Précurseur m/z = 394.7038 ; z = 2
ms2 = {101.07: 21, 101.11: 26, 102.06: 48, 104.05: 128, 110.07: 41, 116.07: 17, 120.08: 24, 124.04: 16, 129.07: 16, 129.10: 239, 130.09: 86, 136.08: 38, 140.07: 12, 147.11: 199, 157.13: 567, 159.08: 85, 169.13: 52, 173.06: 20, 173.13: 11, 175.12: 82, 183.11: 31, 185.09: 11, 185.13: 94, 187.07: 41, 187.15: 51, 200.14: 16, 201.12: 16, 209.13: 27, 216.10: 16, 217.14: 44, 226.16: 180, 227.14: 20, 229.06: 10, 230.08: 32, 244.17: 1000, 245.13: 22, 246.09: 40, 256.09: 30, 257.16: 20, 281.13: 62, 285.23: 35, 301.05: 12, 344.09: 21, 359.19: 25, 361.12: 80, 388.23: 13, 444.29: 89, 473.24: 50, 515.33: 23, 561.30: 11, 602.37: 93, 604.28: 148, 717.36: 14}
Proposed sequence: ALMNDPK - 99%
Modifications: none | Precursor mass error: +4.1 ppm | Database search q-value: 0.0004 | Order taken from the database: none
Matched peaks:
101.11	imm K
104.05	imm M
129.10	y1-H2O
130.09	y1-NH3
147.11	y1
157.13	a2
185.13	b2
217.14	internal-LM-CO
226.16	y2-H2O
227.14	y2-NH3
230.08	internal-ND
244.17	y2
245.13	internal-LM
246.09	internal-MN
359.19	y3
361.12	internal-MND
473.24	y4
604.28	y5
717.36	y6

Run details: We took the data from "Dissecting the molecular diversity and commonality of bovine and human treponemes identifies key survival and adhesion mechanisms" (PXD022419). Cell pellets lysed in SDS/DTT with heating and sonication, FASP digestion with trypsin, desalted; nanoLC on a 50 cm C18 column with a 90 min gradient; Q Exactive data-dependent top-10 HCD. Experimental condition: organism: Treponema sp. T19; material: cell pellet. The protease here was trypsin. Acquisition instrument: Q Exactive.